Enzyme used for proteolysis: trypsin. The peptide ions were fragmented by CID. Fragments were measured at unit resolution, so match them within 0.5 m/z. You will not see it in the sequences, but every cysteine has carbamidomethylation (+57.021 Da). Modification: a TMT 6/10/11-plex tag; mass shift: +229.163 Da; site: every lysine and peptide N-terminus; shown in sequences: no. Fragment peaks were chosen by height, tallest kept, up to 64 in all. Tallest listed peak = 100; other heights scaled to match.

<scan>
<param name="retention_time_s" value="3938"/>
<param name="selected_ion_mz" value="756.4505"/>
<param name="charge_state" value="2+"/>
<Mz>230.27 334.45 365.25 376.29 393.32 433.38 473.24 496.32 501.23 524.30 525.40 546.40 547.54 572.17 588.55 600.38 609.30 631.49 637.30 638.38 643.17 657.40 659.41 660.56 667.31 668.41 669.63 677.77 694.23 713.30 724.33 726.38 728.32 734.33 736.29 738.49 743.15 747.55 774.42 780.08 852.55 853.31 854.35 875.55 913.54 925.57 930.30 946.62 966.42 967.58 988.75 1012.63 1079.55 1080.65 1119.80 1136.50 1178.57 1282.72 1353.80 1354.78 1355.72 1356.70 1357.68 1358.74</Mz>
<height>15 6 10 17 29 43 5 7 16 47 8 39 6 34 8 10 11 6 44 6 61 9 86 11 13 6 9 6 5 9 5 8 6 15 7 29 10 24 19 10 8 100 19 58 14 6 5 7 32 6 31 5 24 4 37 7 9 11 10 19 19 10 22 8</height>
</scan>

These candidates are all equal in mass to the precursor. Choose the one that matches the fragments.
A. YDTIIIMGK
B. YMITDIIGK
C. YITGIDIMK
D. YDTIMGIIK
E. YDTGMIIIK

B; YMITDIIGK.

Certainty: near certain
Assignments: b5 (853.31), y4 (659.41), y6 (875.55), b2 (524.30), b3 (637.30), y2 (433.38), y3 (546.40), y8 (1119.80), b6 (966.42), y7 (988.75), b1 (393.32), b4 (738.49), b7 (1079.55), precursor-H2O++ (747.55), b5 isotope (854.35), y5 (774.42), y1 (376.29), y4 isotope (660.56), a3 (609.30), a1 (365.25), b2 isotope (525.40), a2 (496.32), b8 (1136.50), b3 isotope (638.38), y3 isotope (547.54), b6 isotope (967.58), b7 isotope (1080.65)